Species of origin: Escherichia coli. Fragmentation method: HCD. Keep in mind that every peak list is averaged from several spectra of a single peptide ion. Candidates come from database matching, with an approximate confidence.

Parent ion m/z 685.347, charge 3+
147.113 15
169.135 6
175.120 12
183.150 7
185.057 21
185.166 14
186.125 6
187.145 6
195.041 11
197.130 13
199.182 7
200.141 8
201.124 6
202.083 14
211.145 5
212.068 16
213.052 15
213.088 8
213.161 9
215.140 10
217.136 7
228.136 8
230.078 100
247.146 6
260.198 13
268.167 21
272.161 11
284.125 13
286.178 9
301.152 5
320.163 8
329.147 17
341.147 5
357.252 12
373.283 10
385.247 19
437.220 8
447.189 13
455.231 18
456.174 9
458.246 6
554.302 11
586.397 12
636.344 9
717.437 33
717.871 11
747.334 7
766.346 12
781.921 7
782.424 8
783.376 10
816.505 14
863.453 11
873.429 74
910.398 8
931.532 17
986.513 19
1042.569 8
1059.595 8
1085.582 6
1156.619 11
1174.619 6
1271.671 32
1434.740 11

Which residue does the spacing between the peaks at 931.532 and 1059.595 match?
Between the peaks lies a gap of 128.063, matching glutamine (Q), for which the residue mass is 128.059.

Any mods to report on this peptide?
No.

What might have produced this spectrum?
DNVYKYPDQDVMNVLLK (99%)

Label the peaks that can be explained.
147.113 = y1, 185.166 = internal VL-CO, 187.145 = y3++, 202.083 = a2, 212.068 = b2-H2O, 213.052 = b2-NH3, 213.088 = internal PD, 213.161 = internal VL, 230.078 = b2, 260.198 = y2, 301.152 = a3, 329.147 = b3, 341.147 = internal PDQ, 373.283 = y3, 455.231 = internal YKY, 456.174 = internal PDQD, 458.246 = internal MNVL, 554.302 = internal VYKY, 586.397 = y5, 636.344 = y11++, 717.437 = y6, 717.871 = y12++, 766.346 = b6-NH3, 781.921 = y13++, 782.424 = y13++ isotope, 783.376 = b6, 816.505 = y7, 863.453 = y14++, 931.532 = y8, 1042.569 = y9-NH3, 1059.595 = y9, 1156.619 = y10-H2O, 1174.619 = y10, 1271.671 = y11, 1434.740 = y12

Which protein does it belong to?
Lipopolysaccharide 1,2-glucosyltransferase (waaJ, P27129), residues 208 to 224.

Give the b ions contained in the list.
b2, b3 and b6.

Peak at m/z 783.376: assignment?
You are looking at b6 at m/z 783.376, which corresponds to the first 6 residues (DNVYKY), charge 1+.

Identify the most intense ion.
That's b2 at m/z 230.078, in other words the first 2 residues (DN), charge 1+.